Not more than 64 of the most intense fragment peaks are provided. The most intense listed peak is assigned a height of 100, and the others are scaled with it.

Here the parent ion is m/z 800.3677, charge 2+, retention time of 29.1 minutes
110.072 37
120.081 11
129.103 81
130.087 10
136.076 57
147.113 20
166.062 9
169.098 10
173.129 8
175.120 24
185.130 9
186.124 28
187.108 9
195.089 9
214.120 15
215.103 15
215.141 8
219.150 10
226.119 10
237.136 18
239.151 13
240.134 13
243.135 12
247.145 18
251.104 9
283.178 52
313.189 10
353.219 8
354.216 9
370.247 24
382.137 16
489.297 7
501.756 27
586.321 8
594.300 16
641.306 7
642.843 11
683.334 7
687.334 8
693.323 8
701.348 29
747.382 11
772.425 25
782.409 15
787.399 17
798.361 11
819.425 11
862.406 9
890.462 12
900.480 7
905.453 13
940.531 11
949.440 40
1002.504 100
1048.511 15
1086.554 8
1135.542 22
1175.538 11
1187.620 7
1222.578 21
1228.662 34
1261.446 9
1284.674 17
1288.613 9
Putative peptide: VDYSSVSDEEWRK
Match confidence: firm, 99%
PTMs: none | Molecular formula: C69H102N18O26 | Monoisotopic mass: 1598.7213 Da | Backbone bonds with an ion: 9 of 12 | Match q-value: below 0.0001 | Residues the ladder does not order: V1-D2, W11-R12
Explained peaks:
129.10  y1-H2O+
130.09  y1-NH3+
136.08  Imm-Y
147.11  y1+
187.11  a2+
215.10  b2+
489.30  y3+
693.32  y11++
747.38  y5+
862.41  y6+
949.44  y7+
1048.51  y8+
1135.54  y9+
1222.58  y10+
Probable second peptide in the scan: QKLPQLAGSSIEGAAK/2 at m/z 799.45, with b3+ 370.25, y9+ 819.43, y10+ 890.46, y13+ 1228.66

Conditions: Proteins were proteolysed with trypsin. The peptide ions were fragmented by HCD.